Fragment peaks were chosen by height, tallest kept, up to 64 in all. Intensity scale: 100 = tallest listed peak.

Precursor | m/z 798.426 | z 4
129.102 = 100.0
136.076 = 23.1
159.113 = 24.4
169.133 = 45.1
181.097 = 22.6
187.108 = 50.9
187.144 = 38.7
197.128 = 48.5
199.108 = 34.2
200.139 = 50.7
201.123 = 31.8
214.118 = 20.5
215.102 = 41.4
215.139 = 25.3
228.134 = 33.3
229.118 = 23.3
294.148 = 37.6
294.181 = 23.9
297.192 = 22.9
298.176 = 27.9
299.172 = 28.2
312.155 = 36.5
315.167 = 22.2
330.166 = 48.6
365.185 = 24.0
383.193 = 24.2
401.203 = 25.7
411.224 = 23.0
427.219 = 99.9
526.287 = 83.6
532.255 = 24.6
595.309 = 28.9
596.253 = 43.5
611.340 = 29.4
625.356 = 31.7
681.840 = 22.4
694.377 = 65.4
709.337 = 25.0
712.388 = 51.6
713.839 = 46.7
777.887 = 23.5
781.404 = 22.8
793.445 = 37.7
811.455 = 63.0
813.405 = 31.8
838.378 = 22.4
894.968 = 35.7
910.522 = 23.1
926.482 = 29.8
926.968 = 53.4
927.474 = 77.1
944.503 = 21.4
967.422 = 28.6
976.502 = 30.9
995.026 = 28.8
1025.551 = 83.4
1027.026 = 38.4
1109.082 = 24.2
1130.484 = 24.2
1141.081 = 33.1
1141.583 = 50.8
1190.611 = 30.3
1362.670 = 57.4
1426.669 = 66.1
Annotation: 294.148 [y2 +M[+15.9949]K], 365.185 [y3 +A], 596.253 [y5 +C[+57.0215]A], 709.337 [y6 +I], 838.378 [y7 +E], 967.422 [y8 +E], 1130.484 [y9 +Y], 1426.669 [y12 +PAK], 713.839 [y12 2+], 777.887 [y13 2+ +K], 813.405 [y14 2+ +A], 926.968 [y16 2+ +NL], 976.502 [y17 2+ +V], 1027.026 [y18 2+ +T], 1141.081 [y20 2+ +DL], 1190.611 [y21 2+ +V], 927.474 [y25 3+], 197.128 [b2 +VP], 298.176 [b3 +T], 526.287 [b5 +LD], 625.356 [b6 +V], 712.388 [b7 +S], 811.455 [b8 +V], 910.522 [b9 +V], 1025.551 [b10 +D], 129.102 [y1-H2O], 532.255 [y5-CH4SO], 1362.670 [y12-CH4SO], 681.840 [y12-CH4SO 2+], 781.404 [y14-CH4SO 2+], 894.968 [y16-CH4SO 2+], 944.503 [y17-CH4SO 2+], 995.026 [y18-CH4SO 2+], 1109.082 [y20-CH4SO 2+], 694.377 [b7-H2O], 793.445 [b8-H2O], 169.133 [a2], 159.113 [VS-CO internal], 181.097 [PT-H2O internal], 187.108 [VS internal], 187.144 [TL-CO internal], 199.108 [PT internal], 200.139 [AK internal], 201.123 [TV internal], 214.118 [VN internal], 215.102 [DV internal], 215.139 [TL internal], 228.134 [NL internal], 229.118 [LD internal], 297.192 [AKP internal], 299.172 [NLA internal], 312.155 [TLD-H2O internal], 315.167 [TVN internal], 330.166 [TLD internal], 401.203 [DVSV internal], 427.219 [PTLD internal], 136.076 [Y immonium], 1141.583 [y20 2+ M+1]
Proposed peptide: VPTLDVSVVDLTVNLAKPAKYEEIC[+57.0215]AAM[+15.9949]K (prob. 0.98)
Mods: carbamidomethylation on C25 and oxidation on M28
Elemental formula: C141H236N34O45S2
Monoisotopic mass: 3189.6665 Da
Cleavages seen: 22 of 28
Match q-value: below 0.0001
Species: Prevotella intermedia
Observed mass: 3189.675 Da

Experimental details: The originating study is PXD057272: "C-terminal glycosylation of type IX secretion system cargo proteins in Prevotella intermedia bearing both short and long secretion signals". The sample under study is from Prevotella intermedia ATCC 25611 = DSM 20706. Conditions of this sample: strain: ATCC 25611; medium: brain-heart infusion and tryptic soy broth with hemin, vitamin K and cysteine; time: 24 h growth. The sample was digested using trypsin. Measured on Orbitrap Fusion Lumos.